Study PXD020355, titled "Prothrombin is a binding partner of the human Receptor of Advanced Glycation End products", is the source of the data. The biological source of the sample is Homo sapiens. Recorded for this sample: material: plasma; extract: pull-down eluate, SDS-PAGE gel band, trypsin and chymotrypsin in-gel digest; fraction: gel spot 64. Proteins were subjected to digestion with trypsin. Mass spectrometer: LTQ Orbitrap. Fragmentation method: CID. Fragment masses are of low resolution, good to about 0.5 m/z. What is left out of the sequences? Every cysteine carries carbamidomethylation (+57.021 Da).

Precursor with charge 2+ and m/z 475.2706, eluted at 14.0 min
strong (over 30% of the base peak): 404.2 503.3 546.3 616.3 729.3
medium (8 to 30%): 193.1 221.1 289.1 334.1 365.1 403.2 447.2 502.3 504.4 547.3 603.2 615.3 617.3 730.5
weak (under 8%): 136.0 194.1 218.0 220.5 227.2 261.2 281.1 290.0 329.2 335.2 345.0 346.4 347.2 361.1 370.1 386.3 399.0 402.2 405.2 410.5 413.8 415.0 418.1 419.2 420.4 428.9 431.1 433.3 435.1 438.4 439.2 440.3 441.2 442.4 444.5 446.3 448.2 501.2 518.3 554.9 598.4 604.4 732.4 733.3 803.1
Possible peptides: {"GYILVGQ[Deamidated]AK": "high"}
Calculated monoisotopic mass: 948.5280 Da; Share of listed intensity explained: 80%; Backbone bonds with an ion: 6 of 8; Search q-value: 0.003; Protein match: C4b-binding protein alpha chain (C4BPA, P04003); Position in protein: 457-465; Taxon: Homo sapiens; Observed mass: 948.527 Da; Order not fixed by the main ion series: G1-Y2, A8-K9
Annotated peaks: 616.3 (y6) | 404.2 (y4) | 503.3 (y5) | 729.3 (y7) | 546.3 (b5) | 447.2 (b4) | 334.1 (b3) | 221.1 (b2) | 617.3 (y6 13C) | 193.1 (a2) | 365.1 (y7(2+)) | 730.5 (y7 13C) | 504.4 (y5 13C) | 603.2 (b6) | 547.3 (b5 13C) | 419.2 (a4) | 347.2 (y3) | 518.3 (a5) | 218.0 (y2) | 405.2 (y4 13C) | 732.4 (b7) | 329.2 (y3-H2O) | 448.2 (b4 13C) | 136.0 (imm(Y)) | 733.3 (b7 13C)